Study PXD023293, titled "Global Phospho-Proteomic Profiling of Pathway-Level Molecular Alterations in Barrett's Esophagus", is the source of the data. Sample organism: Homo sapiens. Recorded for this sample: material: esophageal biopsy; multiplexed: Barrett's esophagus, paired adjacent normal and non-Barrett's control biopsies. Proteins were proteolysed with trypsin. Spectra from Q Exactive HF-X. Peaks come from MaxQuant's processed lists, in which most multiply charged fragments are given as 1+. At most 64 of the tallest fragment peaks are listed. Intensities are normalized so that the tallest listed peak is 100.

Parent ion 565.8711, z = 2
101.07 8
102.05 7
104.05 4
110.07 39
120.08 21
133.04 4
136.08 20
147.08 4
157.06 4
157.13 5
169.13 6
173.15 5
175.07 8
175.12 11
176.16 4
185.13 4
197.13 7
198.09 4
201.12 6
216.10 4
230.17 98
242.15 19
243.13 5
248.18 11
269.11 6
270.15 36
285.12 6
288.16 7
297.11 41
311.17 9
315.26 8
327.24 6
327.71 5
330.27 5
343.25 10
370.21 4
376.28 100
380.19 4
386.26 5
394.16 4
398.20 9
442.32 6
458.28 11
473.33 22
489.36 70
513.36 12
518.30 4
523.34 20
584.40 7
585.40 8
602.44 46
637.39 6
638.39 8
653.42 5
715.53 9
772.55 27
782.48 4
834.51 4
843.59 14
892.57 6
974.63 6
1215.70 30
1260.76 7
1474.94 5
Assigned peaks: 147.08 [a2]; 157.06 [b2-H2O]; 175.07 [b2]; 230.17 [tag ion]; 242.15 [int(IAG)]; 270.15 [b3-H2O]; 288.16 [b3]; 376.28 [y1]; 398.20 [b5-H2O]; 489.36 [y2]; 602.44 [y3]; 715.53 [y4]; 772.55 [y5]; 843.59 [y6]
Top hit: SSIAGLLLK(+229.16) - firm, 99%
Modifications: a TMT 6/10/11-plex tag on K9
Molecular formula: C49[13C]4H96N11[15N]O14
Calculated monoisotopic mass: 1129.7273 Da
Mass error: +0.3 ppm
Organism: Homo sapiens